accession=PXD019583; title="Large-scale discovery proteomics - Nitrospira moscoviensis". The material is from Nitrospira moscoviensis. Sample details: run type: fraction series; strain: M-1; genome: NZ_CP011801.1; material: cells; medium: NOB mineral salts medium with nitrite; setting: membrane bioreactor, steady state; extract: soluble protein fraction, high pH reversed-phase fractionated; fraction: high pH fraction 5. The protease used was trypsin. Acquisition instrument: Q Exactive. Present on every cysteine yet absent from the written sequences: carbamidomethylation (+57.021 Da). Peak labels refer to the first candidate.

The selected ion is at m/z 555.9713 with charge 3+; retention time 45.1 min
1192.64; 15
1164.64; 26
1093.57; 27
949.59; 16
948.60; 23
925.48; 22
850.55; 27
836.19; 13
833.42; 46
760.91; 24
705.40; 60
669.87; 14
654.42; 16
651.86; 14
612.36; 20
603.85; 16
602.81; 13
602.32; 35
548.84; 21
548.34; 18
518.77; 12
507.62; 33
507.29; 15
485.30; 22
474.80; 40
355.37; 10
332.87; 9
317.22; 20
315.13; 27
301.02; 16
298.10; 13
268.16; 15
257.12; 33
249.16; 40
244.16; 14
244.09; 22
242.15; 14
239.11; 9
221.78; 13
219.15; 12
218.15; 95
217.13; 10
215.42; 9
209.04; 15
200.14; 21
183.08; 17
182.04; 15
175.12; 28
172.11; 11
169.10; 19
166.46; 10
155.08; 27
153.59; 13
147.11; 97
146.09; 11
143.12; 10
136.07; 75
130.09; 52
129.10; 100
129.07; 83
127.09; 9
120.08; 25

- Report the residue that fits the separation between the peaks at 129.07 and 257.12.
  The gap comes to 128.05. The residue that fits is glutamine (Q), residue mass 128.06.

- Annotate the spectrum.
  147.11,y1 +K
218.15,y2 +A
317.22,y3 +V
485.30,y5 +PA
948.60,y9
474.80,y9++
548.34,y10++ +F
612.36,y11++ +Q
669.87,y12++ +D
705.40,y13++ +A
129.07,b2 +GA
257.12,b3 +Q
129.10,y1-H2O
130.09,y1-NH3
200.14,y2-H2O
603.85,y11-NH3++
760.91,y14-NH3++
239.11,b3-H2O
169.10,int PA
242.15,int AVA
244.09,int DQ
268.16,int PAV
315.13,int QAD
120.08,immonium F
548.84,y10++ isotope

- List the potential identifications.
  #1 GAQADQFPRPLPAVAK (99%)

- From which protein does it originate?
  Lipoprotein (NITMOv2_3711, A0A0K2GGL1), residues 133 to 148.